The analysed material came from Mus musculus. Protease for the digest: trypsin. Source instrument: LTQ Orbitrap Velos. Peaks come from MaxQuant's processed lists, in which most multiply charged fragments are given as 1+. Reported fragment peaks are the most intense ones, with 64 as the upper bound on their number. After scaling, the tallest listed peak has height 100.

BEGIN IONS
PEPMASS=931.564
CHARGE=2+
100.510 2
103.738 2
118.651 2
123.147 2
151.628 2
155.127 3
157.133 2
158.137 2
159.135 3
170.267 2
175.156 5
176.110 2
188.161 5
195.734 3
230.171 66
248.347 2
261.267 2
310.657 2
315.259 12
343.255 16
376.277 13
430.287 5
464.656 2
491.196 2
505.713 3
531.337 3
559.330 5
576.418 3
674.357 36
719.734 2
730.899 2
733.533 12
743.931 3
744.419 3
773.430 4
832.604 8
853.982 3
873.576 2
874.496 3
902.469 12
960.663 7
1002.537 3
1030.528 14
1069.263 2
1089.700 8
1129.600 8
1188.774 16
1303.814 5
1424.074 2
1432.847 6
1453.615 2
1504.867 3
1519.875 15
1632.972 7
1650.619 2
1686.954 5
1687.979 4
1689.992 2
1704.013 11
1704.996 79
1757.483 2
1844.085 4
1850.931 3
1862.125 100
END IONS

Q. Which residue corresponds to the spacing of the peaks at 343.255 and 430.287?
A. The residue matching the gap of 87.032 is serine (S), residue mass 87.032.

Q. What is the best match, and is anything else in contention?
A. (+229.16)-LSEDVEQVK(+229.16)K(+229.16) - 99%

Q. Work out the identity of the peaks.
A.
230.171 whole tag
315.259 a1+
343.255 b1+
376.277 y1+
430.287 b2+
531.337 a3+
559.330 b3+
674.357 b4+
733.533 y2+
743.931 b9++
773.430 b5+
832.604 y3+
902.469 b6+
960.663 y4+
1002.537 a7+
1030.528 b7+
1089.700 y5+
1129.600 b8+
1188.774 y6+
1432.847 y8+
1519.875 y9+
1862.125 prec+

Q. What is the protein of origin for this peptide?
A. Syntaxin-1B (Stx1b, P61264), residues 46 to 55.